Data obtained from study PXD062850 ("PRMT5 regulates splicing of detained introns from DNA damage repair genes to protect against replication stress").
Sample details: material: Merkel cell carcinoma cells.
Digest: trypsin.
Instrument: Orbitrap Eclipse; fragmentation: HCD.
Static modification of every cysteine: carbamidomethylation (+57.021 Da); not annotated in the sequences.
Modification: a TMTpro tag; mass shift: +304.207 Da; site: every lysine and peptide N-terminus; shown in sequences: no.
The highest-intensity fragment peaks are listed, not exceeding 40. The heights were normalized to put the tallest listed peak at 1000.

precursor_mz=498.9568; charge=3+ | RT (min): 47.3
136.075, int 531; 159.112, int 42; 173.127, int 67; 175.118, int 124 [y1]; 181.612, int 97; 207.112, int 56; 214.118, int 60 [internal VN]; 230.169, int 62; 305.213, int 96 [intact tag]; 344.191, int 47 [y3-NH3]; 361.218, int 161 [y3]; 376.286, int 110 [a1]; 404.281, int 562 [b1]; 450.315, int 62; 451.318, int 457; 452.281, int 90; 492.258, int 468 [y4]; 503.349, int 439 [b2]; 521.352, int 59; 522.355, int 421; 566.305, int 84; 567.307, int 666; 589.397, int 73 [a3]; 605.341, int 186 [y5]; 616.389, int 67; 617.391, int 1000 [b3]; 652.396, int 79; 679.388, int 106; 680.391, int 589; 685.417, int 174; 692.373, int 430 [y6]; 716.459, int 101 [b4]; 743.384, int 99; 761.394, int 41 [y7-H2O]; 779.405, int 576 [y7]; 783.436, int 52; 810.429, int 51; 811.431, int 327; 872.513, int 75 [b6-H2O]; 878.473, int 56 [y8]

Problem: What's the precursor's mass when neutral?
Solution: Taking the proton mass 1.00728 off the m/z and then multiplying by 3 gives 1493.849 Da.

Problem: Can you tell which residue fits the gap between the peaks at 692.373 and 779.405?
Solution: A gap of 87.032 fits serine (S), residue mass 87.032.

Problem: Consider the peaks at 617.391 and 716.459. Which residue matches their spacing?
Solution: The separation is 99.068, consistent with valine (V) at residue mass 99.068.

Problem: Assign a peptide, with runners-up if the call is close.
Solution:
#1 VVNVSSIMSVR | 0.99

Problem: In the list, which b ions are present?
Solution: b1, b2, b3 and b4.